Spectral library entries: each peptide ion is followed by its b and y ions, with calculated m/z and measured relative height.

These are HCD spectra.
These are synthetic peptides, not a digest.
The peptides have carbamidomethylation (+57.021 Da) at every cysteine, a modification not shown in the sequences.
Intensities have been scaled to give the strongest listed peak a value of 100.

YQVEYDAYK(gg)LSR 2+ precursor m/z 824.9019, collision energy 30
175.119 6 y1
262.151 8 y2
292.129 100 b2
375.235 8 y3
391.198 17 b3
520.240 7 b4
565.285 5 y8++
617.373 11 y4
679.341 3 y10++
780.436 21 y5
851.473 31 y6
966.500 45 y7
1129.564 55 y8
1258.606 63 y9
1357.675 77 y10

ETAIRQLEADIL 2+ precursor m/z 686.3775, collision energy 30
132.102 6 y1
231.098 7 b2
245.186 13 y2
302.135 5 b3
471.256 6 b8++
506.775 4 b9++
564.288 18 b10++
571.320 4 b5
699.378 5 b6
812.462 10 b7
941.505 12 b8
1012.542 11 b9
1127.569 100 b10
1240.653 9 b11

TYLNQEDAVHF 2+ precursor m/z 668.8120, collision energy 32
166.086 8 y1
265.118 90 b2
303.145 100 y2
378.202 8 b3
402.214 15 y3
423.193 7 y7++
473.251 15 y4
480.215 4 y8++
492.245 3 b4
588.278 20 y5
717.320 22 y6
845.379 16 y7
959.422 59 y8
1072.506 46 y9

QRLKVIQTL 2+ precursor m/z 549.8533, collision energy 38
132.102 38 y1
233.150 56 y2
263.677 3 b4++
285.167 23 b2
313.211 18 b5++
361.208 7 y3
369.753 13 b6++
398.251 31 b3
433.782 7 b7++
474.292 1 y4
484.306 6 b8++
526.346 72 b4
573.361 3 y5
625.414 100 b5
738.498 69 b6
866.557 42 b7
967.605 4 b8

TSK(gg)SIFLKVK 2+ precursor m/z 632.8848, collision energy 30
147.113 40 y1
189.087 17 b2
246.181 37 y2
374.276 34 y3
431.225 33 b3
487.360 21 y4
518.257 9 b4
538.845 80 y8++
559.832 5 b9++
582.361 58 y9++
631.341 8 b5
634.429 43 y5
747.513 26 y6
778.409 11 b6
834.545 100 y7
891.493 18 b7
1019.588 6 b8
1076.683 24 y8
1118.657 19 b9
1163.715 3 y9

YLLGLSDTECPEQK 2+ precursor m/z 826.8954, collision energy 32
147.113 7 y1
275.171 15 y2
277.155 97 b2
390.239 7 b3
404.214 2 y3
447.260 21 b4
501.267 100 y4
603.769 2 y10++
661.297 43 y5
688.822 2 y12++
790.340 15 y6
891.388 31 y7
1006.415 31 y8
1093.447 88 y9
1206.531 17 y10
1263.552 74 y11
1376.636 34 y12